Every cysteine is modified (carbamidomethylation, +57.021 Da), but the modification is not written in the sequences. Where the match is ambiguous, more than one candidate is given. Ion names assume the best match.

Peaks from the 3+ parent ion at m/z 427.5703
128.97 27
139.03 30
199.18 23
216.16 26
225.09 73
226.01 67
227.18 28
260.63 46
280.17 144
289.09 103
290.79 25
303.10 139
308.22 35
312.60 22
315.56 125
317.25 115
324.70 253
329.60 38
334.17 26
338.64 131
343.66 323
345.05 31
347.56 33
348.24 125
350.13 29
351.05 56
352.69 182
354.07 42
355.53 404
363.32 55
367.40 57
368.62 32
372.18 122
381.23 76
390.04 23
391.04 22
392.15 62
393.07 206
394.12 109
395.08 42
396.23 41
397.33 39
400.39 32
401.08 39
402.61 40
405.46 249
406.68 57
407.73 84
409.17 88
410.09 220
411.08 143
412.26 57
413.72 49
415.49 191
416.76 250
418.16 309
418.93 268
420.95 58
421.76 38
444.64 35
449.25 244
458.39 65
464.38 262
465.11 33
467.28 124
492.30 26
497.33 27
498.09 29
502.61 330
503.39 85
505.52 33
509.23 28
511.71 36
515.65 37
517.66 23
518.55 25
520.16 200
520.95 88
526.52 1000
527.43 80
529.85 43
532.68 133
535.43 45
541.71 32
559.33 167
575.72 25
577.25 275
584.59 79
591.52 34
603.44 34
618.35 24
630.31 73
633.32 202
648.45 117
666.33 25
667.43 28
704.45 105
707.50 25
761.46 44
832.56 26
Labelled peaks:
  348.24 y4
  449.25 y5 +T
  577.25 y7 +GA
  289.09 y7++
  648.45 y8 +A
  324.70 y8++
  199.18 b2 +TP
  633.32 b6
  317.25 b6++
  704.45 b7 +A
  352.69 b7++
  832.56 b9 +GA
  416.76 b9++
  467.28 b10++ +T
  343.66 b7-H2O++
  407.73 b9-H2O++
  372.18 b8-H2O++ or y9-H2O++
  520.16 y6 or b5
Top candidate: TPHALIAGATGSGK
Confidence: high, 99%
PTMs: none
Formula: C55H93N17O18
Monoisotopic mass: 1279.6884 Da
Mass error: +0.5 ppm
Matched intensity: 28%
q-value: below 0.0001
Measured neutral mass: 1279.689 Da

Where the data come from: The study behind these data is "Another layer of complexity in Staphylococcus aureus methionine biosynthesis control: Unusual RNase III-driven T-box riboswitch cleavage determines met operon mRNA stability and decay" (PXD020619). The sample under study is from Staphylococcus aureus subsp. aureus str. Newman. Experimental condition: strain: Newman; material: cells; medium: chemically defined medium without methionine; treatment: methionine addition after methionine deprivation; dose: 10 mM methionine; time: 60 min after methionine addition; method: Orbitrap Elite, label-free. Digest: trypsin. Fragmentation = CID. Fragments were measured at unit resolution, so match them within 0.5 m/z.